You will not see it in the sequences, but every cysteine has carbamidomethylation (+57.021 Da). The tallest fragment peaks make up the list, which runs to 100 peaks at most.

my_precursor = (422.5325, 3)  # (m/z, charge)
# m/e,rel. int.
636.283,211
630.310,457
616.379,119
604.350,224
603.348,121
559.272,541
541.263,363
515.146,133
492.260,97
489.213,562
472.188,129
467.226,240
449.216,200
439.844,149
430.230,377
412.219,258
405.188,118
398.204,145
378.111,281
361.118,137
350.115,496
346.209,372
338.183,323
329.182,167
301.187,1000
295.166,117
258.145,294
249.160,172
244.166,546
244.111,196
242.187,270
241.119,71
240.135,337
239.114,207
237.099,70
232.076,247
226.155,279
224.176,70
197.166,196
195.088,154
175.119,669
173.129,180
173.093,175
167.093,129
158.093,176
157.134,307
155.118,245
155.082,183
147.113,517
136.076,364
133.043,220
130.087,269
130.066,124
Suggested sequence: KEACFAEEGPK
Confidence: 0.99
PTMs: only the fixed ones
Organism: Equus caballus
Neutral mass: 1264.576 Da
Specificity: one end was not made by the enzyme
Order taken from the database: K1-E2
Ion assignments:
130.087 → y(1)-NH3
133.043 → immonium C(cam)
147.113 → y(1)
155.082 → internal GP
226.155 → y(2)-H2O
232.076 → internal AC
240.135 → b(2)-H2O
241.119 → b(2)-NH3
244.166 → y(2)
258.145 → b(2)
301.187 → y(3)
329.182 → b(3)
361.118 → internal EAC
412.219 → y(4)-H2O
430.230 → y(4)
472.188 → b(4)-NH3
489.213 → b(4)
541.263 → y(5)-H2O
559.272 → y(5)
630.310 → y(6)
636.283 → b(5)

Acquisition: Sample: Equus caballus. Sample details: material: synovial fluid; health: osteochondrosis; extract: ProteoMiner low-abundance protein enrichment, on-bead tryptic digest. Enzyme used for proteolysis: trypsin. Note that the instrument was Q Exactive.